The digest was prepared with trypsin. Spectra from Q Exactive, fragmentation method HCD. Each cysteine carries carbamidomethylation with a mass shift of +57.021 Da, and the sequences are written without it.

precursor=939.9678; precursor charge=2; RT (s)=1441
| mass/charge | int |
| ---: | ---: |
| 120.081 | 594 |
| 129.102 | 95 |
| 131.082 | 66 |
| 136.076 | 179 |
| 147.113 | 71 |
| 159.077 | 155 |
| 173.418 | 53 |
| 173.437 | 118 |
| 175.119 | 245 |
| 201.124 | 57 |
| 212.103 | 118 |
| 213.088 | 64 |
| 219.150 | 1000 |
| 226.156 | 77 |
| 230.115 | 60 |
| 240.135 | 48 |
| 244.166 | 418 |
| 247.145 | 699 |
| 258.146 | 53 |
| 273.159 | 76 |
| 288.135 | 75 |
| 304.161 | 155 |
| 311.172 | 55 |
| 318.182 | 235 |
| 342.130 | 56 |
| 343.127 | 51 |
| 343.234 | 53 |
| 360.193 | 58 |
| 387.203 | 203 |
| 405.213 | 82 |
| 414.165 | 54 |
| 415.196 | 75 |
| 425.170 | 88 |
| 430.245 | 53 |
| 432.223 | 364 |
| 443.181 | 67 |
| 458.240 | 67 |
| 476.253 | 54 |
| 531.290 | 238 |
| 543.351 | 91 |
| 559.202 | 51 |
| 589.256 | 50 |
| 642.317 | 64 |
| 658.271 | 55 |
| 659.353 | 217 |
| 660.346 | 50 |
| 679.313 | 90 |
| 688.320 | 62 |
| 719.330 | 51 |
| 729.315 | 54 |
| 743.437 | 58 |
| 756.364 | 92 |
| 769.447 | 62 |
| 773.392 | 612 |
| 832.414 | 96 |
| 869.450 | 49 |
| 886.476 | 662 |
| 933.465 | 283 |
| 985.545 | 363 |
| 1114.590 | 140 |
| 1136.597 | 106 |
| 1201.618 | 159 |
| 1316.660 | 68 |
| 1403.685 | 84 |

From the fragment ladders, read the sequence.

The precursor has m/z 939.9678 and charge 2+, which gives a neutral mass of 1877.921 Da.

Starting from water plus a proton (19.018), the y series reads from the C-terminus:
y1 175.119: +156.101 = R
y2 304.161: +129.042 = E
y3 432.223: +128.062 = Q
y4 531.290: +99.067 = V
y5 659.353: +128.063 = Q
y6 773.392: +114.039 = N
y7 886.476: +113.084 = L/I
y8 985.545: +99.069 = V
y9 1114.590: +129.045 = E
y10 1201.618: +87.028 = S
y11 1316.660: +115.042 = D
y12 1403.685: +87.025 = S
Step from the last y ion to MH+: 475.24 = residues left unassigned

From a start of one proton (1.007), the b ions read from the N-terminal end:
b2 247.145: +246.138 = a gap (could be F + V, in either order)
b3 318.182: +71.037 = A
b4 405.213: +87.031 = S
b5 476.253: +71.040 = A

What the steps support is [246.138]ASASDSEVLNQVQER; they leave the rest open. L = Leu or Ile.

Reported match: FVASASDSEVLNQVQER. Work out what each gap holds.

246.138 Da is FV, whose residues add up to 246.137.
The peptide's calculated mass is 1877.912 Da.

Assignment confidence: near certain, 99%
Annotated peaks:
120.08 → immonium F
131.08 → int(AS-CO)
159.08 → int(AS)
175.12 → y1
212.10 → int(ASA-H2O)
219.15 → a2
230.12 → int(ASA)
240.14 → int(VAS-H2O)
247.15 → b2
258.15 → int(VAS)
304.16 → y2
318.18 → b3
387.20 → b4-H2O
405.21 → b4
415.20 → y3-NH3
432.22 → y3
458.24 → b5-H2O
476.25 → b5
531.29 → y4
642.32 → y5-NH3
659.35 → y5
756.36 → y6-NH3
773.39 → y6
869.45 → y7-NH3
886.48 → y7
985.55 → y8
1114.59 → y9
1201.62 → y10
1316.66 → y11
1403.69 → y12